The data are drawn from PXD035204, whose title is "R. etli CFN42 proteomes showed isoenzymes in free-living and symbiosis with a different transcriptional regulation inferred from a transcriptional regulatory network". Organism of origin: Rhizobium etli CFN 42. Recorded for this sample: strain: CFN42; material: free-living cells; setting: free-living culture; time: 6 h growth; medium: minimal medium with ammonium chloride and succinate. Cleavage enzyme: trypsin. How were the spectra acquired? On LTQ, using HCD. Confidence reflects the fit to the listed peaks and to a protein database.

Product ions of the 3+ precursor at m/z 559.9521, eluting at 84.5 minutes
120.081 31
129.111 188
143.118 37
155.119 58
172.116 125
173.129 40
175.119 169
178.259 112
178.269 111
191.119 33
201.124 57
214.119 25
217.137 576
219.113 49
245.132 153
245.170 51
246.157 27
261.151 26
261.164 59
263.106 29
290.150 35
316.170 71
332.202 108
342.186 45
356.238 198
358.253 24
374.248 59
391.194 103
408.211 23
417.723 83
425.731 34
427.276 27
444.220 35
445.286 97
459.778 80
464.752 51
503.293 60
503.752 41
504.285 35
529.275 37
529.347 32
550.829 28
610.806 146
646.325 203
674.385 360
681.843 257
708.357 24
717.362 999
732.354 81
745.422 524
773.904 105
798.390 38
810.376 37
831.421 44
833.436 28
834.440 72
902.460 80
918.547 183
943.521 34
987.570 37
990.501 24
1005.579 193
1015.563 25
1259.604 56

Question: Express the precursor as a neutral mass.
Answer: 1676.834 Da, from (m/z − 1.00728) × 3.

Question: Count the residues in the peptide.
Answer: The peptide has 16 residues.

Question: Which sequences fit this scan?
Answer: MIAAAYEIGASRPGDR
Conf.: 99%

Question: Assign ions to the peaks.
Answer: y1 175.119, internal AAA 214.119, a2 217.137, b2 245.132, y2 290.150, b3 316.170, y8^2 408.211, y4 444.220, y9^2 464.752, y10^2 529.275, y11^2 610.806, y12^2 646.325, y13^2 681.843, y14-H2O^2 708.357, y14^2 717.362, y15^2 773.904, y8-NH3 798.390

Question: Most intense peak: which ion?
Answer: m/z 717.362 is due to y14^2, that is, the last 14 residues (AAAYEIGASRPGDR), charge 2+.

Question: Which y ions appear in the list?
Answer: y1, y2, y4, y8, y9, y10, y11, y12, y13, y14 and y15.